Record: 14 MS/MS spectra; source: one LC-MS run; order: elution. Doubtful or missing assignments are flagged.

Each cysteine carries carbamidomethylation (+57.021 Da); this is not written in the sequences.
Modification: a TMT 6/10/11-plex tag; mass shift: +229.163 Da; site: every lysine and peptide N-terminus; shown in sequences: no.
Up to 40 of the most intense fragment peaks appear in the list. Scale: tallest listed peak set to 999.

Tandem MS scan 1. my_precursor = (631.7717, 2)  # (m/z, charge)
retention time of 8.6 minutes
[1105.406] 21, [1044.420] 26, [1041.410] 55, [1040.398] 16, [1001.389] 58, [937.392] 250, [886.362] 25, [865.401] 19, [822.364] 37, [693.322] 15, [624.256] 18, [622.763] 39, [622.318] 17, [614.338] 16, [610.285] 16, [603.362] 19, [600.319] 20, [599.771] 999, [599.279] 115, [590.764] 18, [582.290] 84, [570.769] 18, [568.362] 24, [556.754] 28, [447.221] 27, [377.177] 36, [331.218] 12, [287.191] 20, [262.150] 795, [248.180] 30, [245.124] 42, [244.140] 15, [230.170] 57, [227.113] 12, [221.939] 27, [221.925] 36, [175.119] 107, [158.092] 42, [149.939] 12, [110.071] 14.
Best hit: GCYM[Oxidation]EDSR
How sure: near certain
Mods: oxidation on M4 | Monoisotopic mass: 1261.5270 Da | Cleavages seen: 6 of 7 | Order not shown by the fragments: M4-E5
Assigned peaks: y1-NH3 (158.092), y1 (175.119), cleaved tag (230.170), y2-H2O (244.140), y2-NH3 (245.124), y2 (262.150), b1 (287.191), y3 (377.177), b2 (447.221), a3 (582.290), prec-CH4SO++ (599.771), b3 (610.285), prec-H2O++ (622.763), b4-CH4SO (693.322), b5-CH4SO (822.364), b5 (886.362), b6-CH4SO (937.392), b6 (1001.389)

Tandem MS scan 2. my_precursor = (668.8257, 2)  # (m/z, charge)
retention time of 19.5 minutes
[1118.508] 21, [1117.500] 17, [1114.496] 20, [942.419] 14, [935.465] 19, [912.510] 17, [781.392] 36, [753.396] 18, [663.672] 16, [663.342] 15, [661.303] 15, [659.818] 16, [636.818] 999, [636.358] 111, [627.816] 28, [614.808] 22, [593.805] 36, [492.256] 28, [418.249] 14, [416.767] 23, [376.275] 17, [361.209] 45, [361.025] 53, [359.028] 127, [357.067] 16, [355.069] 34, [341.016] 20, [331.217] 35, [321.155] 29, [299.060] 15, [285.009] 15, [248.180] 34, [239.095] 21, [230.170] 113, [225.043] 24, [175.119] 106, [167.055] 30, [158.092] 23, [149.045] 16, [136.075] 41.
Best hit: TSFSEM[Oxidation]AYR
How sure: very likely
Mods: oxidation on M6 | Monoisotopic mass: 1335.6332 Da | Cleavages seen: 4 of 8 | Order not shown by the fragments: F3-E5, M6-Y8
Assigned peaks: Imm-Y (136.075), y1-NH3 (158.092), y1 (175.119), cleaved tag (230.170), y2-NH3 (321.155), b1 (331.217), b2 (418.249), y4-CH4SO (492.256), prec-H2O++ (659.818), a5 (753.396), b5 (781.392), b7-CH4SO (935.465)

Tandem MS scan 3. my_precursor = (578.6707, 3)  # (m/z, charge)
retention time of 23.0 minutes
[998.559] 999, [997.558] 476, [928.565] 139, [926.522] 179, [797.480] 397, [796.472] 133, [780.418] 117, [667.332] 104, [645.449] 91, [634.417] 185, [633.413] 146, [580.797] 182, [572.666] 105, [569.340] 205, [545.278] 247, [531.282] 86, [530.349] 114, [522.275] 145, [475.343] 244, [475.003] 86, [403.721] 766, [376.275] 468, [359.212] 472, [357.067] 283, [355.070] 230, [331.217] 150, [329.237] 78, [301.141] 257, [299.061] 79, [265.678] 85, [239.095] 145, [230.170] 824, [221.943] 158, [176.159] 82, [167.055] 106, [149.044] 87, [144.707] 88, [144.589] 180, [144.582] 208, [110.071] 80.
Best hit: RYAADGPEAVVK
How sure: very likely
Mods: only the fixed ones | Monoisotopic mass: 1732.9878 Da | Cleavages seen: 5 of 11 | Order not shown by the fragments: R1-D5, G6-E8
Assigned peaks: cleaved tag (230.170), y1 (376.275), b5++ (403.721), y2 (475.343), b8++ (545.278), prec-H2O+++ (572.666), b9++ (580.797), y4 (645.449), y7 (928.565)

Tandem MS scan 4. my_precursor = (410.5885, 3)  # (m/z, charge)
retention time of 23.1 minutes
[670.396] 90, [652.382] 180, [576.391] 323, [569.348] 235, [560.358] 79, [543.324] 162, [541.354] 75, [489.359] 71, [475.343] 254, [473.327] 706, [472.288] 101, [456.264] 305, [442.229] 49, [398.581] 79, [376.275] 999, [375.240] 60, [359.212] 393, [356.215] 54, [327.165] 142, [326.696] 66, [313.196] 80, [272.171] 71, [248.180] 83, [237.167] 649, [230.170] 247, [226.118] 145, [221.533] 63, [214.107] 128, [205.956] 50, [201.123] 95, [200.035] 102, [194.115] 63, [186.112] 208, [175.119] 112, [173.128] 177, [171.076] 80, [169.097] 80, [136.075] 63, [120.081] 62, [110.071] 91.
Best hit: EPLTSPK
How sure: near certain
Mods: only the fixed ones | Monoisotopic mass: 1228.7433 Da | Cleavages seen: 6 of 6 | Order not shown by the fragments: none
Assigned peaks: cleaved tag (230.170), y2++ (237.167), y3-NH3++ (272.171), b1 (359.212), y1 (376.275), b2 (456.264), y2 (473.327), a3 (541.354), y3 (560.358), b3 (569.348), b4-H2O (652.382), b4 (670.396)

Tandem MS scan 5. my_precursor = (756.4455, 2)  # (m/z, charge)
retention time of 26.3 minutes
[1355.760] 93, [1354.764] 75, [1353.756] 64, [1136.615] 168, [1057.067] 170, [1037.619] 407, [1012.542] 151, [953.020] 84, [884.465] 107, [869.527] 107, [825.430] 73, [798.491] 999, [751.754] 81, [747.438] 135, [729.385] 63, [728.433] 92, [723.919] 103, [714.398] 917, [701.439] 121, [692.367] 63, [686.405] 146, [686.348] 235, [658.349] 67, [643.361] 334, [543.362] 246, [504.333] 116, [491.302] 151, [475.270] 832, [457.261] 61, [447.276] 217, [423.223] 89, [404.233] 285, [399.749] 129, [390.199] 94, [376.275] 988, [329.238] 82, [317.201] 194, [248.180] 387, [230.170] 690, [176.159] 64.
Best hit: SSAPAAPPIDK
How sure: near certain
Mods: only the fixed ones | Monoisotopic mass: 1510.8761 Da | Cleavages seen: 8 of 10 | Order not shown by the fragments: P4-A5, P8-I9
Assigned peaks: cleaved tag (230.170), b1 (317.201), y1 (376.275), y5++ (399.749), b2 (404.233), internal PPID (423.223), a3 (447.276), b3-H2O (457.261), b3 (475.270), y2 (491.302), b5 (643.361), a6 (686.405), y4 (701.439), b6 (714.398), prec-H2O++ (747.438), y5 (798.491), y6 (869.527), y8 (1037.619), b10 (1136.615)

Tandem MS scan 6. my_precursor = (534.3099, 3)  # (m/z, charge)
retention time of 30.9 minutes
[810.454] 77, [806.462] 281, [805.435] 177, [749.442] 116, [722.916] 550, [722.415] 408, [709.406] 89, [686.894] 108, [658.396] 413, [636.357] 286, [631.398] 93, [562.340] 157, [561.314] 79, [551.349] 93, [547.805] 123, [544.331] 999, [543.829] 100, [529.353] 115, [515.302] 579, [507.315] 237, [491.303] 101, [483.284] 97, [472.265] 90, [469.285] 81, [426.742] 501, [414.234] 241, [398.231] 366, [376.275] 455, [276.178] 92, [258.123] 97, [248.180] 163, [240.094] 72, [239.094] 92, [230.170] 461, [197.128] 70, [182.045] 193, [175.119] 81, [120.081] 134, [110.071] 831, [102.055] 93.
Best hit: SIVEHGLEMK
How sure: near certain
Mods: only the fixed ones | Monoisotopic mass: 1599.9060 Da | Cleavages seen: 7 of 9 | Order not shown by the fragments: S1-V3
Assigned peaks: Imm-E (102.055), Imm-H (110.071), cleaved tag (230.170), y1 (376.275), b5++ (398.231), b6++ (426.742), y6++ (472.265), b7++ (483.284), y2 (507.315), b3 (529.353), b8++ (547.805), y3 (636.357), b4 (658.396), y4 (749.442), y5 (806.462)

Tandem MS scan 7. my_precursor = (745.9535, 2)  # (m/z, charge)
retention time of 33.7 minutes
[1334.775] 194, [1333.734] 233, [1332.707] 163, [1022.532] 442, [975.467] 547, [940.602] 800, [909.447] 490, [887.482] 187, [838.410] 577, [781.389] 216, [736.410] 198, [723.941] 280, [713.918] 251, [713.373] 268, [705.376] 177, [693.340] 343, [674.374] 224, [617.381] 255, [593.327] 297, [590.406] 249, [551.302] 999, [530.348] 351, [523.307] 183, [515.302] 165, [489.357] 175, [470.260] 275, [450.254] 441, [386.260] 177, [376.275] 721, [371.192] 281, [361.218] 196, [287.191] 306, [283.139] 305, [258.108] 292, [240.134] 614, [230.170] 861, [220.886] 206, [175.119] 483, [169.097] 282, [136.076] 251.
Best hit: GYTPGPVTIK
How sure: near certain
Mods: only the fixed ones | Monoisotopic mass: 1489.8910 Da | Cleavages seen: 7 of 9 | Order not shown by the fragments: P4-G5, P6-V7
Assigned peaks: Imm-Y (136.076), cleaved tag (230.170), b1 (287.191), y1 (376.275), b2 (450.254), y2 (489.357), a3 (523.307), b3 (551.302), y3 (590.406), b5 (705.376), y7 (940.602)

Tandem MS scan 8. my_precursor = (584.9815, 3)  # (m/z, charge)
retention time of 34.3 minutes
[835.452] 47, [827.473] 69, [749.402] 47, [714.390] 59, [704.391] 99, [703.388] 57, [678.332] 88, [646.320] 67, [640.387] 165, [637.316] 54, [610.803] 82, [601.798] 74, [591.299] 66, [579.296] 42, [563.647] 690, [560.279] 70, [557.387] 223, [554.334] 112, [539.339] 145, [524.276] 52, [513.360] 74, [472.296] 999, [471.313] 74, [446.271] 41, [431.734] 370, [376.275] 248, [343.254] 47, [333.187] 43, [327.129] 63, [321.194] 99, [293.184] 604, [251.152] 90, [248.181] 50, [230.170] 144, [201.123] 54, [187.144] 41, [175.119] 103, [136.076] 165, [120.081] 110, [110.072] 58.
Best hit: RDFVDLGM[Oxidation]QIASR
How sure: very likely
Mods: oxidation on M8 | Monoisotopic mass: 1751.9191 Da | Cleavages seen: 5 of 12 | Order not shown by the fragments: R1-D2, F3-D5, L6-Q9, A11-S12
Assigned peaks: Imm-F (120.081), y1 (175.119), cleaved tag (230.170), b2++ (251.152), y3 (333.187), b5++ (431.734), y4 (446.271), prec-CH4SO+++ (563.647), y7-CH4SO (714.390), y8-CH4SO (827.473)

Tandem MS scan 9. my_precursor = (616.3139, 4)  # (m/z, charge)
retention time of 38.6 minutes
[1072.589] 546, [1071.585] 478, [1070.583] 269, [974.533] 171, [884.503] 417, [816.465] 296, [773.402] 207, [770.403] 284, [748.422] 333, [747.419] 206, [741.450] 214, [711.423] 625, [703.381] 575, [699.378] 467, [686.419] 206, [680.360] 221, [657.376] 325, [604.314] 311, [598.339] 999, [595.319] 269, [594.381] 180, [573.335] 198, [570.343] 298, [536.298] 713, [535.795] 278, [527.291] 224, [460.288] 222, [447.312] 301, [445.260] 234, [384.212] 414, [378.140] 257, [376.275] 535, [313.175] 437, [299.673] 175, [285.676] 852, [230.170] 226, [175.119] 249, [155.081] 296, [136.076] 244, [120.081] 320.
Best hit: SETGVITFDPGYANTGSCK
How sure: very likely
Mods: only the fixed ones | Monoisotopic mass: 2461.2201 Da | Cleavages seen: 5 of 18 | Order not shown by the fragments: S1-G4, T7-T15, G16-C18
Assigned peaks: Imm-F (120.081), Imm-Y (136.076), cleaved tag (230.170), y1 (376.275), b4 (604.314), y4 (680.360), b5 (703.381), b6 (816.465)

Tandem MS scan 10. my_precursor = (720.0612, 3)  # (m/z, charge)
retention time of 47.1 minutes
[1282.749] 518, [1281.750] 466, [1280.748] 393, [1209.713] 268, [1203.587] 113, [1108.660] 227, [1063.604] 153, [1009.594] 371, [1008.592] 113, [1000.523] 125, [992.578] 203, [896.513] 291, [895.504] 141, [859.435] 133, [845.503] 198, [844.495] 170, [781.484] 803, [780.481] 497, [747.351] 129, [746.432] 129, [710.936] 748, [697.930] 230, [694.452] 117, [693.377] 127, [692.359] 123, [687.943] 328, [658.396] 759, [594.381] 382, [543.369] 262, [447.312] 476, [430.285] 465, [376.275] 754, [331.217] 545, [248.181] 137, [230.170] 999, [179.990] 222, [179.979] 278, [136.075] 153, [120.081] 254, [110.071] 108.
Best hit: FAVLDREYEEVMAK
How sure: toss-up
Assigned peaks: Imm-F (120.081), Imm-Y (136.075), cleaved tag (230.170), y1 (376.275), y2-NH3 (430.285), y2 (447.312), y9++ (692.359)
Likely also present: TVLDSVFAK/2 at m/z 719.44, with b3 (543.369), y3 (594.381), b4 (658.396), y5 (780.481), b6 (844.495), y6 (895.504), y7 (1008.592)

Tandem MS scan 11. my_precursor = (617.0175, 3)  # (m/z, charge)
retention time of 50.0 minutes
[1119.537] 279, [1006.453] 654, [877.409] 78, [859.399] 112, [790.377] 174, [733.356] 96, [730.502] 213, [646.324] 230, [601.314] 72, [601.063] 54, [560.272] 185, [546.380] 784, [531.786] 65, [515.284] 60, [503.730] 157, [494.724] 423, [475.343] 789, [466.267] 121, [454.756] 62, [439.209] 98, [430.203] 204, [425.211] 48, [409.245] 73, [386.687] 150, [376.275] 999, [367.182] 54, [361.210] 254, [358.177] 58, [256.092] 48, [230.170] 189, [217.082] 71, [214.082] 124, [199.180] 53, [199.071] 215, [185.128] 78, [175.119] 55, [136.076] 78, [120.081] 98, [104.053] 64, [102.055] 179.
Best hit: MPGMSGSELLAAVK
How sure: near certain
Mods: only the fixed ones | Monoisotopic mass: 1848.0255 Da | Cleavages seen: 11 of 13 | Order not shown by the fragments: P2-G3, L10-A11
Assigned peaks: Imm-E (102.055), Imm-M (104.053), internal LA (185.128), internal SE-H2O (199.071), internal SE (217.082), cleaved tag (230.170), b1 (361.210), y1 (376.275), y2 (475.343), b3 (515.284), y3 (546.380), b4 (646.324), y5 (730.502), b5 (733.356), b6 (790.377), b7-H2O (859.399), b7 (877.409), b8 (1006.453), b9 (1119.537)

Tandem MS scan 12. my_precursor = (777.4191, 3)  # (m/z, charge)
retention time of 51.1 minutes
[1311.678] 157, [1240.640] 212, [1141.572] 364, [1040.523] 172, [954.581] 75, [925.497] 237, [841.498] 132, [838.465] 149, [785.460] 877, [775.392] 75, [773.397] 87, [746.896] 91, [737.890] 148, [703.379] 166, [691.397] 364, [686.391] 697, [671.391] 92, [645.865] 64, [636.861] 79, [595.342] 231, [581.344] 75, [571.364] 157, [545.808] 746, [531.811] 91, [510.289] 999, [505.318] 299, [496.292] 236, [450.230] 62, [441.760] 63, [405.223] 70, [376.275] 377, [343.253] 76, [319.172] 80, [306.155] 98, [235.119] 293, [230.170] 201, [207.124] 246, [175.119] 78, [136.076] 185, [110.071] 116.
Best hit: ILDDVPHAVTDSFWEK
How sure: near certain
Mods: only the fixed ones | Monoisotopic mass: 2329.2360 Da | Cleavages seen: 13 of 15 | Order not shown by the fragments: L2-D3, P6-H7
Assigned peaks: Imm-H (110.071), internal PH-CO (207.124), cleaved tag (230.170), internal PH (235.119), internal PHA (306.155), b1 (343.253), y1 (376.275), internal VPHA (405.223), y2 (505.318), b7++ (510.289), b8++ (545.808), b3 (571.364), b9++ (595.342), b10-H2O++ (636.861), b10++ (645.865), b4 (686.391), y3 (691.397), b11++ (703.379), b12-H2O++ (737.890), b12++ (746.896), y11++ (773.397), b5 (785.460), y4 (838.465), y5 (925.497), y6 (1040.523), y7 (1141.572), y8 (1240.640), y9 (1311.678)

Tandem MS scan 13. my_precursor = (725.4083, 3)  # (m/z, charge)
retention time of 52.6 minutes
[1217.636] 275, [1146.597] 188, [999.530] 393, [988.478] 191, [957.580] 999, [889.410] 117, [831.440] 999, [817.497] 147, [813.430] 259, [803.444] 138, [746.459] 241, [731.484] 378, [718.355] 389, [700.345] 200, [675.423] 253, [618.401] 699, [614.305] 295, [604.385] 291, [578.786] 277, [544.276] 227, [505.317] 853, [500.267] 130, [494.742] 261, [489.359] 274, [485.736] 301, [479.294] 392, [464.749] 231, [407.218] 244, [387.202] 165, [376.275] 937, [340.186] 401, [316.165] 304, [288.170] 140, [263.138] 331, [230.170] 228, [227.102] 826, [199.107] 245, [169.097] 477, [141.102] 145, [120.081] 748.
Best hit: QDASSLPAFAPELLEK
How sure: near certain
Mods: only the fixed ones | Monoisotopic mass: 2173.2036 Da | Cleavages seen: 9 of 15 | Order not shown by the fragments: Q1-S5, P7-A8, P11-E12
Assigned peaks: Imm-F (120.081), internal PA-CO (141.102), internal PA (169.097), internal PE-CO (199.107), internal PE (227.102), cleaved tag (230.170), internal PAF (316.165), internal PEL (340.186), y1 (376.275), internal PAFA (387.202), y6++ (479.294), y2 (505.317), y3 (618.401), b5-H2O (700.345), b5 (718.355), y4 (731.484), a6 (803.444), b6-H2O (813.430), b6 (831.440), y6 (957.580), b8 (999.530), b9 (1146.597), b10 (1217.636)

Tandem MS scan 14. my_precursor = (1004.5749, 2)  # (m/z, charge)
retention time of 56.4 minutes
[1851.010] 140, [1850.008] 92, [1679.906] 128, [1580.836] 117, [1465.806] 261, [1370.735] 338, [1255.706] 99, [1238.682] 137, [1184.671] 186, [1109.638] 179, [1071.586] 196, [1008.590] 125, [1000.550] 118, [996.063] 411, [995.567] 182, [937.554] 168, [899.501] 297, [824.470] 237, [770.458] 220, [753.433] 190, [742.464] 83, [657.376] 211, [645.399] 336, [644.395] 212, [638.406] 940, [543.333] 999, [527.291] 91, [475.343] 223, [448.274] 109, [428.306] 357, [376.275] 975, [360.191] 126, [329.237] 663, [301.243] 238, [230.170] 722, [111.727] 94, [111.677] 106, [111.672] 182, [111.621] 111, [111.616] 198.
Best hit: VVDNLETALADYVK
How sure: near certain
Mods: only the fixed ones | Monoisotopic mass: 2007.1294 Da | Cleavages seen: 13 of 13 | Order not shown by the fragments: none
Assigned peaks: cleaved tag (230.170), a1 (301.243), b1 (329.237), y1 (376.275), b2 (428.306), y2 (475.343), b3 (543.333), y3 (638.406), b4 (657.376), a5 (742.464), y4 (753.433), b5 (770.458), y5 (824.470), b6 (899.501), y6 (937.554), prec-H2O++ (995.567), prec-NH3++ (996.063), b7 (1000.550), y7 (1008.590), b8 (1071.586), y8 (1109.638), b9 (1184.671), y9 (1238.682), b10 (1255.706), b11 (1370.735), y11 (1465.806), y12 (1580.836), y13 (1679.906)

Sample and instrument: Derived from Oceanidesulfovibrio marinus. Sample conditions: run type: fraction series; strain: CS1; material: cells. The proteins were cleaved with trypsin. Peptides were fragmented with HCD and the spectra were recorded on Q Exactive Plus.